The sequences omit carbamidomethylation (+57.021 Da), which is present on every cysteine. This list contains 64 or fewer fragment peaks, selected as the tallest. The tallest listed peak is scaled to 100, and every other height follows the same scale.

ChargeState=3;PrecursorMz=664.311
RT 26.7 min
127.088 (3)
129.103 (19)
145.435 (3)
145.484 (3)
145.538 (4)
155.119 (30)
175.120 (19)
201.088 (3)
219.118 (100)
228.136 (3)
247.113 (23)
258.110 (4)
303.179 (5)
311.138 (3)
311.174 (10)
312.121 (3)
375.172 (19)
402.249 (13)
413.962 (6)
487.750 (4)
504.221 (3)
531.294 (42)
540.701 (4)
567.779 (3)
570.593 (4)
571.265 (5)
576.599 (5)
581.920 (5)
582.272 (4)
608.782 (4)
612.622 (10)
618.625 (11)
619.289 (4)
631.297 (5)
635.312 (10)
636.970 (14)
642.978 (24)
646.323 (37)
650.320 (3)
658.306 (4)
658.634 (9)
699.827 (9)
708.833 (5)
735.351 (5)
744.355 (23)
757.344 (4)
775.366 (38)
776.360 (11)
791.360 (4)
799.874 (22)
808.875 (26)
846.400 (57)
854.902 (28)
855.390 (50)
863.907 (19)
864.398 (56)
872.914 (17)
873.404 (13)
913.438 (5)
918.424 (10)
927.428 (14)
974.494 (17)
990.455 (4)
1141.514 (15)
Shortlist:
1. M[+15.9949]VQEAEKYKAEDEVQR, carrying a sodium ion in place of a proton (+21.982 Da) at an undetermined site (90%)
Protein match: Heat shock 70 kDa protein 1A (HSPA1A, P0DMV8)
Residues: 518-533
Identified fragments: {"175.120": "y1+", "201.088": "internal-EA", "219.118": "a2+", "228.136": "internal-VQ", "247.113": "b2+", "258.110": "internal-QE", "303.179": "y2+", "311.174": "b3-CH4SO+", "375.172": "b3+", "402.249": "y3+", "487.750": "y8++", "504.221": "b4+", "531.294": "y4+", "608.782": "b10++", "642.978": "precursor-CH4SO+++", "646.323": "y5+", "658.306": "precursor-H2O+++", "658.634": "precursor-NH3+++", "699.827": "y11-H2O++", "708.833": "y11++", "735.351": "y12-H2O++", "744.355": "y12++", "757.344": "y6-H2O+", "775.366": "y6+", "799.874": "y13-H2O++", "808.875": "y13++", "846.400": "y7+", "863.907": "y14-H2O++", "864.398": "y14-NH3++", "872.914": "y14++", "913.438": "y15-H2O++", "974.494": "y8+"}

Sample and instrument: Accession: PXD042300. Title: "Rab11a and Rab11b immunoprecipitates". Sampled organism(s): Homo sapiens. Conditions of this sample: strain: HEK293T; material: cell lysate immunoprecipitate; genotype: transient overexpression of 3xFLAG-RAB11B; treatment: pull-down bait: FLAG-RAB11B; extract: anti-FLAG M2 immunoprecipitate, SDS-PAGE in-gel trypsin digest. Proteolysis: trypsin. The instrument was Q Exactive HF, and the fragmentation method was HCD.